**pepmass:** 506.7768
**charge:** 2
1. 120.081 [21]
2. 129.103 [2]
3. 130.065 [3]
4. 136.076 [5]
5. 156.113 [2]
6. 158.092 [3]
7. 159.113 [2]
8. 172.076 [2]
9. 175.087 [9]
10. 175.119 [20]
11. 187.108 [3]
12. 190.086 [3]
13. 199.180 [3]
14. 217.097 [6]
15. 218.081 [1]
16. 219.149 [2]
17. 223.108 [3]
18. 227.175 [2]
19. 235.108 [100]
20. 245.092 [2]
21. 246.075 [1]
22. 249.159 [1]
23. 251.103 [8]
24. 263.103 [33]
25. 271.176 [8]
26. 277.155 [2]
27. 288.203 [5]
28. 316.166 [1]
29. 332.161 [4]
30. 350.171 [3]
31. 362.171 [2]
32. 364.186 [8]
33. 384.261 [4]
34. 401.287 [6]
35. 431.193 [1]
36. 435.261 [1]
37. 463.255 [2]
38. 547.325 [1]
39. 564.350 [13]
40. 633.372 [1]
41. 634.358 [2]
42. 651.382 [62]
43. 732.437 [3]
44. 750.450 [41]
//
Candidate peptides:
1. DFVSYLIR (very strong)
Chemical formula: C48H73N11O13 | Intensity explained: 92% | Bonds covered: 6 of 7 | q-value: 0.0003 | Measured neutral mass: 1011.539 Da | Order taken from the database: D1-F2
Peak annotations: 235.108 [a2], 651.382 [y5], 750.450 [y6], 263.103 [b2], 120.081 [imm. F], 175.119 [y1], 564.350 [y4], 271.176 [y2-NH3], 364.186 [int. SYL], 251.103 [int. SY], 401.287 [y3], 288.203 [y2], 136.076 [imm. Y], 332.161 [int. VSY-H2O], 384.261 [y3-NH3], 732.437 [y6-H2O], 223.108 [int. SY-CO], 350.171 [int. VSY], 187.108 [int. VS], 158.092 [y1-NH3], 199.180 [int. LI-CO], 227.175 [int. LI], 463.255 [int. VSYL], 245.092 [b2-H2O], 159.113 [int. VS-CO], 634.358 [y5-NH3], 362.171 [b3], 277.155 [int. YL], 633.372 [y5-H2O], 547.325 [y4-NH3], 249.159 [int. YL-CO], 431.193 [b4-H2O]

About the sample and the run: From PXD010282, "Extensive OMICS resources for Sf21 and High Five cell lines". Organisms in this study: Spodoptera frugiperda and Trichoplusia ni. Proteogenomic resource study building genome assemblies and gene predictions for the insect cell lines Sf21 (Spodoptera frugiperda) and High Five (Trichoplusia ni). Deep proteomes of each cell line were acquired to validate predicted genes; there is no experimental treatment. Recorded for this sample: strain: Sf21; material: cells; extract: tryptic peptides, high pH reversed-phase prefractionated; method: MaxQuant Andromeda peak list, HCD FTMS. Proteins were subjected to digestion with trypsin. The peak lists were processed by MaxQuant, which moves fragments of known charge to their 1+ m/z.